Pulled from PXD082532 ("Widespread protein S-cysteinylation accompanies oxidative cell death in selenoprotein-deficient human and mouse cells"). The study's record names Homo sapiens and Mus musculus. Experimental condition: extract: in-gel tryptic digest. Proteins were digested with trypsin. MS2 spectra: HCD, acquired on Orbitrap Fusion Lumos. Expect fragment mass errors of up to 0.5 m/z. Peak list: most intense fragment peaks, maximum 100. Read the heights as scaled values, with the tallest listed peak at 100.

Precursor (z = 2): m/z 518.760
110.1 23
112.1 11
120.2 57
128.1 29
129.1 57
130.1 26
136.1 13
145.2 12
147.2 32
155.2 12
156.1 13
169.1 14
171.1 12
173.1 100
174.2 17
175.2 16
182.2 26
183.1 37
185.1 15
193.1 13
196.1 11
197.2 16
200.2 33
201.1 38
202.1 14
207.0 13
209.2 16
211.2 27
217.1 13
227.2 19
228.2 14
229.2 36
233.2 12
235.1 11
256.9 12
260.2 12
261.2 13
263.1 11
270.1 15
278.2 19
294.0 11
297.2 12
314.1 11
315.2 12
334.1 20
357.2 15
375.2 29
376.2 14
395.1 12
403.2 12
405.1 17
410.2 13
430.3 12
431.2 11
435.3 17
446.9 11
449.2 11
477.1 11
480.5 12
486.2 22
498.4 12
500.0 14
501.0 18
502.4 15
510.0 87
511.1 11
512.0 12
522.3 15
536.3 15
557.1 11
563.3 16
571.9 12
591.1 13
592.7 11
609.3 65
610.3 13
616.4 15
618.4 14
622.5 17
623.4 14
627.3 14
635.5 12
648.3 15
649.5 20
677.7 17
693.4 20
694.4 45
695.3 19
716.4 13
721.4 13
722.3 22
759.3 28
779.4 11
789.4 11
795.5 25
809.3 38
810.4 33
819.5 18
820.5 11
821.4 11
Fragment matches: y1 +K = 147.2; y2 +C[+125.0477] = 375.2; y3 +F = 522.3; y4 +S = 609.3; y5 +I = 722.3; y6 +S = 809.3; b2 +QV = 228.2; b3 +S = 315.2; y1-18 = 129.1; b2-17 = 211.2; b3-18 = 297.2; b4-18 = 410.2; a2 = 200.2; precursor-18(2+) = 510.0; imm(F) = 120.2; y4+i = 610.3
Putative peptide: QVSISFC[+125.0477]K
Estimated confidence: near certain
Alternatives: none
Molecular formula: C46H73N11O14S | Calculated monoisotopic mass: 1035.5059 Da | Cleavages seen: 6 of 7 | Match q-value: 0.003 | Precursor neutral mass: 1035.505 Da